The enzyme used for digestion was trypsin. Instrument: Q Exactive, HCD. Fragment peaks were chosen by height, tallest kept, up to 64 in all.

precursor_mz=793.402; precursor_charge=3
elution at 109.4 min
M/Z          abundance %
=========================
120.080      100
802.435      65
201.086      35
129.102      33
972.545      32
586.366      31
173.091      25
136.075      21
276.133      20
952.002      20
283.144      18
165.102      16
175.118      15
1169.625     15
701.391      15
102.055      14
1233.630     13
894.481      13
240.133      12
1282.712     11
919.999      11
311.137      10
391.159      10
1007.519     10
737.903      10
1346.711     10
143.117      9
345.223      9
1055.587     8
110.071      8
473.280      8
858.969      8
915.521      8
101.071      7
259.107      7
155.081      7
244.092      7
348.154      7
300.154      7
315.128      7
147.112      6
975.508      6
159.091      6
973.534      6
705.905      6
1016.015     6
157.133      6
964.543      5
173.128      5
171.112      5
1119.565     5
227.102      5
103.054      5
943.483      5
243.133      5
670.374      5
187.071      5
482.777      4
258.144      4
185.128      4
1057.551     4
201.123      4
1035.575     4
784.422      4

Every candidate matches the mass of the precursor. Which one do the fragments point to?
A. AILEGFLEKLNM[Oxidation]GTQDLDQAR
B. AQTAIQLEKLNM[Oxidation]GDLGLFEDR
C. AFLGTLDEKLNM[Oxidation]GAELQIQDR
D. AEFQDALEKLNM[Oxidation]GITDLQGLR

(D)
Number of matched b and y ions: 2 for A, 1 for B, 2 for C and 18 for D.

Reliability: 99%
Labelled peaks: 120.080 (imm F) | 802.435 (y7) | 201.086 (b2) | 972.545 (y9) | 586.366 (y5) | 173.091 (a2) | 276.133 (int(FQ)) | 952.002 (y17++) | 175.118 (y1) | 1169.625 (y11-CH4SO) | 701.391 (y6) | 102.055 (imm E) | 1233.630 (y11) | 894.481 (y16++) | 240.133 (int(EK-H2O)) | 1282.712 (y12-CH4SO) | 919.999 (y17-CH4SO++) | 391.159 (int(FQD)) | 1007.519 (y18-NH3++) | 737.903 (y13++) | 1346.711 (y12) | 143.117 (int(GI-CO)) | 345.223 (y3) | 473.280 (y4) | 858.969 (y15++) | 915.521 (y8) | 101.071 (imm Q) | 244.092 (int(QD)) | 348.154 (b3) | 300.154 (int(DAL)) | 315.128 (int(QDA)) | 705.905 (y13-CH4SO++) | 1016.015 (y18++) | 157.133 (int(AL-CO)) | 171.112 (int(GI)) | 1119.565 (y10) | 943.483 (y17-NH3++) | 243.133 (int(LE)) | 187.071 (int(DA)) | 258.144 (int(EK)) | 185.128 (int(AL)) | 784.422 (y7-H2O)